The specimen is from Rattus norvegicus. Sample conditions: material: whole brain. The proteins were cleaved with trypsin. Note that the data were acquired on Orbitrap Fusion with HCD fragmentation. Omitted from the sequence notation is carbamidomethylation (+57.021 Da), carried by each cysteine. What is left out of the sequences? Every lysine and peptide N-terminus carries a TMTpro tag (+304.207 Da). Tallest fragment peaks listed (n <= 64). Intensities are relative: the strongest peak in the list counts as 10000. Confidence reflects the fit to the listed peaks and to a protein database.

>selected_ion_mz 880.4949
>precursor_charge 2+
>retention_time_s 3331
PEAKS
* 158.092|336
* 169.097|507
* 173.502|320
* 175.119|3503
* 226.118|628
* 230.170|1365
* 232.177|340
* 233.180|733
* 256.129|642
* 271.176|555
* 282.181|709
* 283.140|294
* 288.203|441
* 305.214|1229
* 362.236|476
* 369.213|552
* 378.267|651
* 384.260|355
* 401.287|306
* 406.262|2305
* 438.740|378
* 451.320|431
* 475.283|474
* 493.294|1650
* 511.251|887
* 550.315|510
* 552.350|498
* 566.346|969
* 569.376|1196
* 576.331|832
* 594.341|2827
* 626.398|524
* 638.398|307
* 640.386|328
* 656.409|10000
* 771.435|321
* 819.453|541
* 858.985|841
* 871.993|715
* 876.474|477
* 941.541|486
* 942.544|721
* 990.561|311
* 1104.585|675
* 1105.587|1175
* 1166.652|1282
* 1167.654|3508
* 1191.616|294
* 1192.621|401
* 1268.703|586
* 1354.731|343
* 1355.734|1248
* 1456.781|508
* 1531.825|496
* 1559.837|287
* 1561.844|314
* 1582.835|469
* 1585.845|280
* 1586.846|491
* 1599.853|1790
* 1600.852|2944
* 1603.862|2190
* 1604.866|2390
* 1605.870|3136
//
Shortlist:
- TSTPQGLDSPALLR, probability 0.99
PTMs: only the fixed ones
Monoisotopic mass: 1758.9801 Da
Matched intensity: 56%
Cleavages seen: 11 of 13
Protein match: DNA damage inducible 1 homolog 2 (Ddi2, A0A8I5Y0Y2)
Protein's organism: Rattus norvegicus
Annotated peaks: y1-NH3 158.09 | int(PA) 169.10 | y1 175.12 | int(PQ) 226.12 | int(SPA) 256.13 | y2-NH3 271.18 | int(PAL) 282.18 | int(PQG) 283.14 | y2 288.20 | tag ion 305.21 | int(SPAL) 369.21 | a1 378.27 | y3-NH3 384.26 | y3 401.29 | b1 406.26 | b2-H2O 475.28 | b2 493.29 | int(PQGLD) 511.25 | y5-NH3 552.35 | a3 566.35 | y5 569.38 | b3-H2O 576.33 | b3 594.34 | y6-H2O 638.40 | y6 656.41 | y7 771.44 | b5 819.45 | b6 876.47 | y9 941.54 | b8 1104.59 | y11 1166.65 | b9 1191.62 | b9 isotope 1192.62 | y13 1354.73